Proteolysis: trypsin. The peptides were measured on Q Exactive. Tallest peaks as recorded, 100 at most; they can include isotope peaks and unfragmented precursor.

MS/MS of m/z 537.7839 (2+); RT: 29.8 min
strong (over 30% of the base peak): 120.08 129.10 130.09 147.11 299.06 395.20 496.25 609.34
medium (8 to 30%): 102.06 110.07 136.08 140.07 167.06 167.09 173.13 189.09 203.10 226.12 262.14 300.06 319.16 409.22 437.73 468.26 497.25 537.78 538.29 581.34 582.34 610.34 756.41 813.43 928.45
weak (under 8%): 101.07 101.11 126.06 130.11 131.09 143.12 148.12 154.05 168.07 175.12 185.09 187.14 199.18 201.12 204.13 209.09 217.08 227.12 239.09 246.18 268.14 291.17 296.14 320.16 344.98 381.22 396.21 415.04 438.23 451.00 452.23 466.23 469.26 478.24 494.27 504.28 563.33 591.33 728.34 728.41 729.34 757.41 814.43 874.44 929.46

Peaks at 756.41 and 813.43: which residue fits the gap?
The two peaks differ by 57.02; this matches glycine (G), residue mass 57.02.

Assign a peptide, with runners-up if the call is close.
SLH(cam)TLFGDK 0.90

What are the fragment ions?
ion	m/z
immonium K	101.11
immonium H	110.07
immonium F	120.08
y1-H2O	129.10
y1-NH3	130.09
y1-H2O M+1	130.11
y1-NH3 M+1	131.09
y1	147.11
y1 M+1	148.12
a2	173.13
b2	201.12
y2	262.14
int. H(cam)T-CO	268.14
int. H(cam)T	296.14
y3	319.16
y3 M+1	320.16
b3	395.20
b3 M+1	396.21
int. LH(cam)T	409.22
y7^2	437.73
y7^2 M+1	438.23
y4	466.23
a4	468.26
a4 M+1	469.26
b4-H2O	478.24
y8^2	494.27
b4	496.25
b4 M+1	497.25
precursor^2	537.78
precursor^2 M+1	538.29
a5	581.34
a5 M+1	582.34
b5-H2O	591.33
b5	609.34
b5 M+1	610.34
a6	728.41
b6	756.41
b7	813.43
b7 M+1	814.43
y7	874.44
b8	928.45
b8 M+1	929.46

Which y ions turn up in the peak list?
y1, y2, y3, y4, y7 and y8.

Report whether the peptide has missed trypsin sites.
No.

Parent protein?
Albumin (ALB, P35747), residues 89 to 97 (not unique: other genes encoding it, 1).

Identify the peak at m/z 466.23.
The peak at m/z 466.23 is the ion y4, which here means the last 4 residues (FGDK), charge 1+.